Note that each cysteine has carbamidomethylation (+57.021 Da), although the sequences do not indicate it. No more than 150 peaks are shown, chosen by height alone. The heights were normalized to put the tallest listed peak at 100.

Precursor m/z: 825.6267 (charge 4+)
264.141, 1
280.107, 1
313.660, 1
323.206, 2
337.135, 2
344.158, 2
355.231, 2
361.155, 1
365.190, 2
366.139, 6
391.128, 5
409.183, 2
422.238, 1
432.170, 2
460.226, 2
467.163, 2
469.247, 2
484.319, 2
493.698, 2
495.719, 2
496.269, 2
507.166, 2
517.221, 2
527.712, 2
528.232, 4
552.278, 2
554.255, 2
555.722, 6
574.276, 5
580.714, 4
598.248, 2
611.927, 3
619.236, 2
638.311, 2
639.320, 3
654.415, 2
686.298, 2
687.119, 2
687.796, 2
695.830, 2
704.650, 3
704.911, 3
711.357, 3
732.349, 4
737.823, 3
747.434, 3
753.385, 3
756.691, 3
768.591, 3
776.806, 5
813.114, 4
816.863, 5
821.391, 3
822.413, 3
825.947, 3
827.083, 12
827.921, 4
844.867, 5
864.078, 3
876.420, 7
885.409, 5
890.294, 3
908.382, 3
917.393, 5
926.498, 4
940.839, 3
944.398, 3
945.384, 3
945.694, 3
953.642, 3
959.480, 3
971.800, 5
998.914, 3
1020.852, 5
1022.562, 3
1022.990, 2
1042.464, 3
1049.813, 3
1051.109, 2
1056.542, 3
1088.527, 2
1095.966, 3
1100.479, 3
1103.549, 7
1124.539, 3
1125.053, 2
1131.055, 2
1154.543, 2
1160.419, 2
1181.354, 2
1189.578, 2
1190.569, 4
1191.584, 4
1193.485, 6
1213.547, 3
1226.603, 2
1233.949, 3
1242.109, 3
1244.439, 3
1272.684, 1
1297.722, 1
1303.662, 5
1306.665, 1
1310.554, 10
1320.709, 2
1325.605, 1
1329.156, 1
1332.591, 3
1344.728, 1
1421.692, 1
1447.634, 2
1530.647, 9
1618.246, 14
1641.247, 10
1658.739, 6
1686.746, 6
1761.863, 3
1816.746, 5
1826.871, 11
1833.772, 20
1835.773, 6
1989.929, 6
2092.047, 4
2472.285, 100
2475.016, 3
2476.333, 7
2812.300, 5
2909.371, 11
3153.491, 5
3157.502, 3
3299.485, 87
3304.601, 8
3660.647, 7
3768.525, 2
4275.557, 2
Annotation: y3 422.238, y5 638.311, y7 876.420, y10 1103.549, y10²⁺ 552.278, y11 1190.569, y12 1303.662, y17 1826.871, y18 1989.929, y26 2812.300, y27 2909.371, b3 391.128, b10²⁺ 555.722, b12 1310.554, b14 1530.647, b16 1686.746, b17 1833.772, b17²⁺ 917.393, b17³⁺ 611.927, b18²⁺ 998.914, b11-H2O 1193.485, b17-NH3 1816.746, b17-H2O²⁺ 908.382, a16 1658.739, parent 3299.485, int(GGVM[+15.9949]) 361.155
Sequence: M[+15.9949]NEPHYGHAGTVYGGVM[+15.9949]YISGGITHDTFQK (90%)
PTMs: oxidation on M1 and oxidation on M17
Bond coverage: 14 of 29
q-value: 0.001
Protein's organism: Mus musculus
Measured neutral mass: 3298.478 Da

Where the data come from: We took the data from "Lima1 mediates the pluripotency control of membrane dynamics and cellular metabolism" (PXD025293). The sample was obtained from Mus musculus. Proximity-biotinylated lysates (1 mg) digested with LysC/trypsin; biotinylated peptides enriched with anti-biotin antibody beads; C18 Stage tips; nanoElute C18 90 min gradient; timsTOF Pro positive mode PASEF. Protease: trypsin. Measurements were performed with timsTOF Pro as the instrument. Fragments with a clear isotope pattern were recalculated as singly charged ions.